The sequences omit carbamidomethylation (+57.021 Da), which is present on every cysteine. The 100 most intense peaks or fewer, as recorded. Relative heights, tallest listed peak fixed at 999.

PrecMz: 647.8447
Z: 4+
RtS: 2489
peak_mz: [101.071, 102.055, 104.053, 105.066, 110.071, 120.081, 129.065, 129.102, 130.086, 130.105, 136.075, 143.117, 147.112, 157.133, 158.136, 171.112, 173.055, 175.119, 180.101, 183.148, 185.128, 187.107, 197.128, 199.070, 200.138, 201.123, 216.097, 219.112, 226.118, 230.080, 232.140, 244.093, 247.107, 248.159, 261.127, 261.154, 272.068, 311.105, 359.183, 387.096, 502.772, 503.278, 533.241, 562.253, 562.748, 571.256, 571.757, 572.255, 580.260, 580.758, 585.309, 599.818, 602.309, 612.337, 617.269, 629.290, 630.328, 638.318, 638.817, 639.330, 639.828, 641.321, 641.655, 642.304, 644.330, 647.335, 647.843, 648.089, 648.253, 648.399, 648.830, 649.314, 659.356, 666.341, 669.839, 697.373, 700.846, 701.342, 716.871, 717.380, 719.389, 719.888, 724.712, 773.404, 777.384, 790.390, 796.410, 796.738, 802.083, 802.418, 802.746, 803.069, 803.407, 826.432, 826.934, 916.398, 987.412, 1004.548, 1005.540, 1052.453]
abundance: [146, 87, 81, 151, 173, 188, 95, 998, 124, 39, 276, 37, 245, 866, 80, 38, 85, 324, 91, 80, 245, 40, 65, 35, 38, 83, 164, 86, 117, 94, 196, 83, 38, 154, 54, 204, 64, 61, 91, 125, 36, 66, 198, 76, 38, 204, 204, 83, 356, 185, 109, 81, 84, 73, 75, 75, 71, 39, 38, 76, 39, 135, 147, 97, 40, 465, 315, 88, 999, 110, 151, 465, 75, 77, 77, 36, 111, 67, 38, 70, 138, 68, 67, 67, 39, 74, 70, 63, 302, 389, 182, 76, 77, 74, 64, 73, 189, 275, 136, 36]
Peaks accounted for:
  147.112 y(1) +K
  261.154 y(2) +N
  503.278 y(4) +LE
  666.341 y(5) +Y
  1004.548 y(8) +PIQ
  502.772 y(8)++
  659.356 y(11)++ +ANK
  716.871 y(12)++ +D
  773.404 y(13)++ +L
  802.083 y(20)+++
  185.128 b(2) +AL
  129.102 y(1)-H2O
  130.086 y(1)-NH3
  777.384 y(6)-NH3
  157.133 a(2)
  647.843 precursor++++
  101.071 imm. Q
  102.055 imm. E
  136.075 imm. Y
  130.105 y(1)-H2O iso1
  158.136 a(2) iso1
  648.089 precursor++++ iso1
  802.418 y(20)+++ iso1
  802.746 y(20)+++ iso2
Proposed peptide: ALSQEEKEKLDANKPIQYLENK [confident, 99%]
Theoretical neutral mass: 2587.3493 Da; Share of listed intensity explained: 36%; Bond coverage: 9 of 21; Protein's organism: Homo sapiens; Precursor neutral mass: 2587.350 Da; Residues whose order the peaks leave open: A1-L2, S3-K9, A12-K14, P15-Q17, L19-E20

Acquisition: The analysed material came from Homo sapiens. Recorded for this sample: material: ejaculated spermatozoa. Cleavage enzyme: trypsin. Fragmentation | HCD.